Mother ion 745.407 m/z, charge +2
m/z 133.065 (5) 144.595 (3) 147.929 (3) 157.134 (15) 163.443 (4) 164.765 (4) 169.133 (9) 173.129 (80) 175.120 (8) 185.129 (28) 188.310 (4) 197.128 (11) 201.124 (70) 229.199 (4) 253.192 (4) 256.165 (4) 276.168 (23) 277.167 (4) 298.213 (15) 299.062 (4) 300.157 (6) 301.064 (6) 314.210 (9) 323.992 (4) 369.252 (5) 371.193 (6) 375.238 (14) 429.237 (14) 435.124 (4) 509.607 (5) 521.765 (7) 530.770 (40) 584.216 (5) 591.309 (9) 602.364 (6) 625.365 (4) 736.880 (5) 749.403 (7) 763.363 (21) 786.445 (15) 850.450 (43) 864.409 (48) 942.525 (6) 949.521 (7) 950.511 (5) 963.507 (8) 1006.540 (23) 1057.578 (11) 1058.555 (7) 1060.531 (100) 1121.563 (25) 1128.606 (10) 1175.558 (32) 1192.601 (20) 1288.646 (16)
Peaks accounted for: 175.120: y1, 375.238: y3, 602.364: y5, 749.403: y6, 850.450: y7, 949.521: y8, 1006.540: y9, 1121.563: y10, 1192.601: y11, 185.129: b2, 298.213: b3, 369.252: b4, 786.445: y7-CH4SO, 1128.606: y11-CH4SO, 157.134: a2, 256.165: internal ALA, 300.157: internal LAD, 371.193: internal ALAD
Leading candidate: LALADGVTM(+15.99)QVTVR
Confidence: 99%
Molecular formula: C63H112N18O21S
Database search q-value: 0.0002
Protein: Coatomer subunit gamma-2 (COPG2, Q9UBF2)
Organism: Homo sapiens
Residues whose order the peaks leave open: L1-A2, Q10-V11, T12-V13
Apparently also in the isolation window: TVLDPVTGDLSDTR (2+, m/z 744.88): 201.124: b2, 276.168: y2, 314.210: b3, 429.237: b4, 591.309: y5, 763.363: y7, 864.409: y8, 1060.531: y10, 1175.558: y11, 1288.646: y12

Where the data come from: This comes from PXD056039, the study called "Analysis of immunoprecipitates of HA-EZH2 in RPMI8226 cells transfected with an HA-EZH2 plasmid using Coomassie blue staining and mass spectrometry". Organism of origin: Homo sapiens. Anti-HA immunoprecipitation from HA-EZH2-transfected RPMI8226 cells; SDS-PAGE, Coomassie-stained bands excised, reduced/alkylated, trypsin digested; nano-LC-MS/MS on LTQ Orbitrap with 1100 HPLC. Sample conditions: strain: RPMI8226; material: myeloma cell line immunoprecipitate; genotype: transfected with HA-EZH2 plasmid; treatment: anti-HA immunoprecipitation (bait HA-EZH2); extract: anti-HA immunoprecipitate, SDS-PAGE gel band, trypsin digest. The proteins underwent trypsin digestion. Run on LTQ Orbitrap, fragmented with HCD.